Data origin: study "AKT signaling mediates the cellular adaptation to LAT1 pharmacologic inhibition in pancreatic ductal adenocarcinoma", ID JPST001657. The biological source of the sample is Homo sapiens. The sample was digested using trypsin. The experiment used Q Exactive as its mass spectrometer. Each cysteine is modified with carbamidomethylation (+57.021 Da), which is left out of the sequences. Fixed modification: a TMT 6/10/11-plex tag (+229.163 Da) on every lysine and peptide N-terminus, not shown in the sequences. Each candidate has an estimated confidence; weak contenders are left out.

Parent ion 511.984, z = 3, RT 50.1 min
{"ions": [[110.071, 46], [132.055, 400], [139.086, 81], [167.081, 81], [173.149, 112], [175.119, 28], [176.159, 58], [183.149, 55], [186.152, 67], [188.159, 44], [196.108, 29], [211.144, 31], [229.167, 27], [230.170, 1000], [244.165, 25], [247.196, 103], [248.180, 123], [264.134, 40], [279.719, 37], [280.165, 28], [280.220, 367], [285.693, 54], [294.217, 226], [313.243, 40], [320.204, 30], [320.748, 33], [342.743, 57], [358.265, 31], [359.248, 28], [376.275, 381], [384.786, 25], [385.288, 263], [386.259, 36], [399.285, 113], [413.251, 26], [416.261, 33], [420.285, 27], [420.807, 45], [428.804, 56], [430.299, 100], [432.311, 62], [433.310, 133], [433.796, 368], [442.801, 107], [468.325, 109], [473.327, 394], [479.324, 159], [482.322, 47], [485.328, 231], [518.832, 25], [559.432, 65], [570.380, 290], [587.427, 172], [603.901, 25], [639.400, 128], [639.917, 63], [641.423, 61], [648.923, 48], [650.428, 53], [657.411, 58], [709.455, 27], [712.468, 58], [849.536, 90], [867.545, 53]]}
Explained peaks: intact tag 230.170; y3 2+ 285.693; b1 2+ 294.217; y4-H3PO4 2+ 320.204; b2 2+ 342.743; y1-H2O 358.265; y1-NH3 359.248; y1 376.275; b3 2+ 399.285; b4-H3PO4 2+ 433.796; y2 473.327; precursor-H3PO4 3+ 479.324; b5-H3PO4 2+ 482.322; a1 559.432; y3 570.380; b1 587.427; y4-H3PO4 639.400; y6-H3PO4 849.536
Putative peptide: KPLS[Phospho]PPK
Assignment confidence: 99%
Molecular formula: C60[13C]12H124N12[15N]3O18P; Share of listed intensity explained: 50%; Cleavages seen: 6 of 6; Protein: PR domain zinc finger protein 2 (PRDM2, Q13029); Position in protein: 1481-1487; Species: Homo sapiens